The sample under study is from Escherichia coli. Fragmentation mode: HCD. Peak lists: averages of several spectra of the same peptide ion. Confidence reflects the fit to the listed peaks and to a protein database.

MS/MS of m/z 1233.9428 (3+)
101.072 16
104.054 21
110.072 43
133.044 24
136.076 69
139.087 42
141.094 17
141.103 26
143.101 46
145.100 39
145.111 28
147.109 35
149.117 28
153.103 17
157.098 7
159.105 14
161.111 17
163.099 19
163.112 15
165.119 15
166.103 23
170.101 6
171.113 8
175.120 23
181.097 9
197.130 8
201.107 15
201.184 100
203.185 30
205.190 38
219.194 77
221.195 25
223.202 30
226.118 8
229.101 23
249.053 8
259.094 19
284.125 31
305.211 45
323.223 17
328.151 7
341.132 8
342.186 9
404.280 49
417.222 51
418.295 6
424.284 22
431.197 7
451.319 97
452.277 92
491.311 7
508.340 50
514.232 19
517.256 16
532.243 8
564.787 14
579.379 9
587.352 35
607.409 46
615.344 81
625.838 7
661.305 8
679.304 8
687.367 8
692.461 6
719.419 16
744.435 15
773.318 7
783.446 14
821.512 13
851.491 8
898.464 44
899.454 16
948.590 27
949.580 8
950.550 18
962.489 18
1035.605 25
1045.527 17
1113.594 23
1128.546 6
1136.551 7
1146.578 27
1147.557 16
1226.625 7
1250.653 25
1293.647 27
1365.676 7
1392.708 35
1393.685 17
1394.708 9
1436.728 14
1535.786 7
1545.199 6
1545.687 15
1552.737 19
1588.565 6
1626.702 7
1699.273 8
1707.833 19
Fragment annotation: y1 451.319, y2 579.379, y3 692.461, y4 821.512, y5 950.550, y6 1113.594, y7 1250.653, y7^2 625.838, y8 1365.676, y9 1436.728, y10 1535.786, y12 1707.833, b1 452.277, b2 615.344, b4 783.446, b5 898.464, b6 1045.527, b7 1146.578, b8 1293.647, b9 1392.708, b10 1552.737, b7-H2O 1128.546, a1 424.284, a2 587.352, int. PAD 284.125, int. PTE 328.151, int. PADF 431.197, int. PADFT 532.243, int. PADFTF 679.304, Q immonium 101.072, H immonium 110.072, C(cam) immonium 133.044, Y immonium 136.076, cleaved tag 305.211, b5 13C 899.454
Peptide: [iTRAQ8plex]-FYPADFTFVC[Carbamidomethyl]PTELGDVADHYEELQK[iTRAQ8plex] 0.99
Modifications: an iTRAQ 8-plex tag on the N-terminus, carbamidomethylation on C10 and an iTRAQ 8-plex tag on K26 | Cleavages seen: 20 of 25 | Order not shown by the fragments: P3-A4, P11-L14, G15-D16